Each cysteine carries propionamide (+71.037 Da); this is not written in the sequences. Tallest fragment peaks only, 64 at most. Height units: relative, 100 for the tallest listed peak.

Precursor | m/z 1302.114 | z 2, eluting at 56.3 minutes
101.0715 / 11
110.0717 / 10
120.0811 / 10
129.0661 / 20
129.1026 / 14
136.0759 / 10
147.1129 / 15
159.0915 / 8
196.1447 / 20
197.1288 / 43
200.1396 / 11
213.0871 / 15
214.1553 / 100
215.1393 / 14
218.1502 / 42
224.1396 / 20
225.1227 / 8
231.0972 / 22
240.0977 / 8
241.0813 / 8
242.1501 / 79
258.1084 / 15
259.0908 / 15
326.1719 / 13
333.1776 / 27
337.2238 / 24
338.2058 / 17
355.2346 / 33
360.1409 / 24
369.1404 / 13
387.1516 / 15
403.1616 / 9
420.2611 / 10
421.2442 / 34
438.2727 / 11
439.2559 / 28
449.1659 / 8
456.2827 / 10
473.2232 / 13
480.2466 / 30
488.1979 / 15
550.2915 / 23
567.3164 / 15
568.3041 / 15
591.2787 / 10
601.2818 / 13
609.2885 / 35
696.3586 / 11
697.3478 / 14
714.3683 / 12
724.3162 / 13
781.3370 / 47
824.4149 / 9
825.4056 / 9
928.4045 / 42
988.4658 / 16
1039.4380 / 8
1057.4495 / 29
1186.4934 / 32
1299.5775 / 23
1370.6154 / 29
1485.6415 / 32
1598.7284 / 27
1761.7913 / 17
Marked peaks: y1+ +K = 147.1129, y2+ +A = 218.1502, y3+ +D = 333.1776, y4+ +F = 480.2466, y5+ +E = 609.2885, y6+ +D = 724.3162, y7+ +G = 781.3370, y8+ +F = 928.4045, y9+ +E = 1057.4495, y10+ +E = 1186.4934, y11+ +L = 1299.5775, y12+ +A = 1370.6154, y13+ +D = 1485.6415, y14+ +L = 1598.7284, y15+ +Y = 1761.7913, b2+ +QI = 242.1501, b3+ +L = 355.2346, b4+ +T = 456.2827, b6+ +EE = 714.3683, y1-H2O+ = 129.1026, y2-H2O+ = 200.1396, y5-H2O+ = 591.2787, y9-H2O+ = 1039.4380, b2-H2O+ = 224.1396, b2-NH3+ = 225.1227, b3-H2O+ = 337.2238, b3-NH3+ = 338.2058, b4-H2O+ = 438.2727, b4-NH3+ = 439.2559, b5-H2O+ = 567.3164, b5-NH3+ = 568.3041, b6-H2O+ = 696.3586, b6-NH3+ = 697.3478, b7-H2O+ = 824.4149, b7-NH3+ = 825.4056, b8-NH3+ = 988.4658, a1+ = 101.0715, a2+ = 214.1553, int LT-H2O = 197.1288, int TE-H2O = 213.0871, int LT = 215.1393, int TE = 231.0972, int EQ-H2O = 240.0977, int EE-H2O = 241.0813, int EQ = 258.1084, int EE = 259.0908, int TEE = 360.1409, int EEQ-H2O = 369.1404, int EEQ = 387.1516, int EFGD = 449.1659, int LTEE = 473.2232, int TEEQ = 488.1979, immonium F = 120.0811, immonium Y = 136.0759
Likeliest peptide: QILTEEQYLDALEEFGDEFDAK 99%
PTMs: none
Molecular formula: C116H171N25O43
Calculated mass: 2602.1963 Da
Share of listed intensity explained: 88%
Backbone bonds with an ion: 19 of 21
Order taken from the database: Q1-I2

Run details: Digested with trypsin. Spectrometer: Q Exactive.